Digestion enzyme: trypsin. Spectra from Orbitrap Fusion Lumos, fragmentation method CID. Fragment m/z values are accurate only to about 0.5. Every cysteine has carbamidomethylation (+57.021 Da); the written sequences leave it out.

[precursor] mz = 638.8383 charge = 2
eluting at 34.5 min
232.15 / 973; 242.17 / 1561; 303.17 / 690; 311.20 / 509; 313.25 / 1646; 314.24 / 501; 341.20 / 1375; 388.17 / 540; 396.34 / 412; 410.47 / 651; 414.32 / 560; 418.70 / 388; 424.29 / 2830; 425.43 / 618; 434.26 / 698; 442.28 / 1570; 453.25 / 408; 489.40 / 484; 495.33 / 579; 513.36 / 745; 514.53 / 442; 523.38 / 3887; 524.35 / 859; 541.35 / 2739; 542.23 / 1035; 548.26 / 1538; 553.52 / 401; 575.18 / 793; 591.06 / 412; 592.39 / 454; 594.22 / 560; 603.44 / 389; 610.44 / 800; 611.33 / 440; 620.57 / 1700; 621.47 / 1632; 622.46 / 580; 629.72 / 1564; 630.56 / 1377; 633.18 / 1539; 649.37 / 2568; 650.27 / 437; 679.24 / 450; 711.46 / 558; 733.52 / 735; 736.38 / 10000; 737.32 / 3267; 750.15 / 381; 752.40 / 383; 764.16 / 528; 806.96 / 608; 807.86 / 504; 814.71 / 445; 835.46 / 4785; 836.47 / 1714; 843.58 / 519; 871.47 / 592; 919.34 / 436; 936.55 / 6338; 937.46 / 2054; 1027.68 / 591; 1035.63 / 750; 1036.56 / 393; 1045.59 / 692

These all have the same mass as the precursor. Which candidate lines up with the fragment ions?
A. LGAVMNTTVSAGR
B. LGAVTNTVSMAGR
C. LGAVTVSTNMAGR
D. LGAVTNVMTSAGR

Answer: C (LGAVTVSTNMAGR). The counts of b and y ions that match are 9 for A, 14 for B, 17 for C and 13 for D.

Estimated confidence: 99%
Assignments:
  736.38 y7
  936.55 y9
  835.46 y8
  523.38 b6-H2O
  737.32 y7 isotope
  424.29 b5-H2O
  541.35 b6
  649.37 y6
  937.46 y9 isotope
  836.47 y8 isotope
  313.25 a4
  442.28 b5
  629.72 precursor-H2O++
  242.17 b3
  548.26 y5
  341.20 b4
  542.23 b6 isotope
  232.15 y2
  524.35 b6-H2O isotope
  610.44 b7-H2O
  1035.63 y10
  513.36 a6
  434.26 y4
  1045.59 b11
  303.17 y3
  425.43 b5-H2O isotope
  414.32 a5
  711.46 b8-H2O
  843.58 b9
  650.27 y6 isotope
  1036.56 y10 isotope